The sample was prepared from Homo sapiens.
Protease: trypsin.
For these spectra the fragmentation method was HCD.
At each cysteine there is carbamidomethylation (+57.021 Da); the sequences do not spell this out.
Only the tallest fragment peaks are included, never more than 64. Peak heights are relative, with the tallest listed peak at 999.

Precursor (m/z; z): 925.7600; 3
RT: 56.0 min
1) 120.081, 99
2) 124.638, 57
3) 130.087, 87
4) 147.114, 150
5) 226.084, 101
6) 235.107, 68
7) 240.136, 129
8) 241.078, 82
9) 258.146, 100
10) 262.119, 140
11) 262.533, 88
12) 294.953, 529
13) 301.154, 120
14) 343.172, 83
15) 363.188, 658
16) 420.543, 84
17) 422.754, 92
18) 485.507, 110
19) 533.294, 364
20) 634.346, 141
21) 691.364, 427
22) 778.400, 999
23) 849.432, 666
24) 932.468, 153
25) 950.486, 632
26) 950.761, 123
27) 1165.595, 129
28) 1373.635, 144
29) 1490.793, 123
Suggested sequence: ASVNSETESSFNINENTTASGTGLSEK as its M+1 isotope, 75% / ASVNSETESSFN[Deamidated]INENTTASGTGLSEK, 5% / ASVN[Deamidated]SETESSFNINENTTASGTGLSEK, 5% / something else, 15%
Protein's organism: Homo sapiens; Observed mass: 2774.258 Da (M+1 peak)
Fragment assignments, taking the likeliest candidate:
1) 120.081, 99 [immonium F]
2) 124.638, 57 [unassigned]
3) 130.087, 87 [y1-NH3]
4) 147.114, 150 [y1]
5) 226.084, 101 [unassigned]
6) 235.107, 68 [internal SF]
7) 240.136, 129 [b3-H2O]
8) 241.078, 82 [unassigned]
9) 258.146, 100 [b3]
10) 262.119, 140 [internal FN]
11) 262.533, 88 [unassigned]
12) 294.953, 529 [unassigned]
13) 301.154, 120 [internal SVN]
14) 343.172, 83 [unassigned]
15) 363.188, 658 [y3]
16) 420.543, 84 [unassigned]
17) 422.754, 92 [unassigned]
18) 485.507, 110 [unassigned]
19) 533.294, 364 [y5]
20) 634.346, 141 [y6]
21) 691.364, 427 [y7]
22) 778.400, 999 [y8]
23) 849.432, 666 [y9]
24) 932.468, 153 [y10-H2O]
25) 950.486, 632 [y10]
26) 950.761, 123 [unassigned]
27) 1165.595, 129 [unassigned]
28) 1373.635, 144 [unassigned]
29) 1490.793, 123 [unassigned]